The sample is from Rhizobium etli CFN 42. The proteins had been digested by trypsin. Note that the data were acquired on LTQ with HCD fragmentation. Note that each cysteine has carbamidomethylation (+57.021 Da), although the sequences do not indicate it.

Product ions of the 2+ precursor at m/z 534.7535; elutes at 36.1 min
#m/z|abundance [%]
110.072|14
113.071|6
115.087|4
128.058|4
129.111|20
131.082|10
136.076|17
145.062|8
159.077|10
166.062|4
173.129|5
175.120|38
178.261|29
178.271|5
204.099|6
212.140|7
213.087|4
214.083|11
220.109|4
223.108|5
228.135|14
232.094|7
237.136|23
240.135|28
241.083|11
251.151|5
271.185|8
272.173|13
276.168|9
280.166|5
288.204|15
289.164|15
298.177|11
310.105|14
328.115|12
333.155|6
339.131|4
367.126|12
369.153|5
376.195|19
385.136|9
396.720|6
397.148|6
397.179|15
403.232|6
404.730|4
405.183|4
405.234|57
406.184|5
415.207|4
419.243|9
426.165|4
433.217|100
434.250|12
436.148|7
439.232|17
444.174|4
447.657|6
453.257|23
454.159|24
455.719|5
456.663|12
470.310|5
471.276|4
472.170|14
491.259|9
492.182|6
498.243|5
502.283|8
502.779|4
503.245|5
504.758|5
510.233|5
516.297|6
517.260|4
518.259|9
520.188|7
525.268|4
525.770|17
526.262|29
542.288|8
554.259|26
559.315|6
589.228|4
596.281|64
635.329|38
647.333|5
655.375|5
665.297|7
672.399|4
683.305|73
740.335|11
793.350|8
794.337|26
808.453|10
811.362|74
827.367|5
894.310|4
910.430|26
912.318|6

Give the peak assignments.
175.12 -> y1 +R | 276.17 -> y2 +T | 439.23 -> y3 +Y | 554.26 -> y4 +D | 683.31 -> y5 +E | 811.36 -> y6 +Q | 406.18 -> y6^2+ | 910.43 -> y7 +V | 455.72 -> y7^2+ | 159.08 -> b2 +GT | 665.30 -> y5-H2O | 794.34 -> y6-NH3 | 397.18 -> y6-H2O^2+ | 240.14 -> b3-H2O | 131.08 -> a2 | 136.08 -> imm Y

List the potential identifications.
GTVQEDYTR
Posterior probability: 99%

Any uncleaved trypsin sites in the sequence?
Zero.

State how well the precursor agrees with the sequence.
Computed m/z 534.7515, giving +3.8 ppm error.